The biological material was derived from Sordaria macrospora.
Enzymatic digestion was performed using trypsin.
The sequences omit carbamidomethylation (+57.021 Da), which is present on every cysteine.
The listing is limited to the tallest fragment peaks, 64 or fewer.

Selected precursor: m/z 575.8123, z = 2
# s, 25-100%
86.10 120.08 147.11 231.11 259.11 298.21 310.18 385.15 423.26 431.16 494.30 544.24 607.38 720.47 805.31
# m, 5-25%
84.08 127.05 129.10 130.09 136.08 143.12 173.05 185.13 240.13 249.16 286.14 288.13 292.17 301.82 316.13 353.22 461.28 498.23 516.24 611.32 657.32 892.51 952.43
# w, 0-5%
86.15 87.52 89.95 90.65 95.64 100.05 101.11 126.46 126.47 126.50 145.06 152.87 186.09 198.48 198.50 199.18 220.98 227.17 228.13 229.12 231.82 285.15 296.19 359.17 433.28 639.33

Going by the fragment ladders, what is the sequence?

In neutral form, the 2+ precursor at m/z 575.8123 has a mass of 1149.610 Da.

We read the y series from the C-terminus, starting from water plus a proton (19.018):
y1 147.11: +128.09 = K
y2 310.18: +163.07 = Y
y3 423.26: +113.08 = L/I
y4 494.30: +71.04 = A
y5 607.38: +113.08 = L/I
y6 720.47: +113.09 = L/I
y8 892.51: +172.04 = tentatively D + G, order unknown
Step from the last y ion to MH+: 258.11 = an unassigned stretch

b ladder from the N-terminus, baseline proton = 1.007:
b2 259.11: +258.10 = maybe E + E
b3 316.13: +57.02 = G
b4 431.16: +115.03 = D
b5 544.24: +113.08 = L/I
b6 657.32: +113.08 = L/I

Result: <258.10>GDLLALYK, incomplete where a mass is shown. Leu and Ile weigh the same, so both are written L.

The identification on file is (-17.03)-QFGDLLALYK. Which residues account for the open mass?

258.10 = (-17.03)-QF (calculated 258.100)
Calculated mass 1149.607 Da; observed 1149.610 Da.

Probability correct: 0.99
Fragment annotation: 310.18 is y2, 431.16 is b4, 494.30 is y4, 86.10 is imm L/I, 607.38 is y5, 231.11 is a2, 259.11 is b2, 147.11 is y1, 720.47 is y6, 544.24 is b5, 423.26 is y3, 120.08 is imm F, 298.21 is int LLA, 516.24 is a5, 129.10 is y1-18, 130.09 is y1-17, 892.51 is y8, 657.32 is b6, 84.08 is imm K-17, 136.08 is imm Y, 316.13 is b3, 288.13 is a3, 185.13 is int LA, 286.14 is int GDL, 292.17 is y2-18, 173.05 is int GD, 461.28 is int LALY, 227.17 is int LL, 199.18 is int LL-28, 101.11 is imm K, 145.06 is int GD-28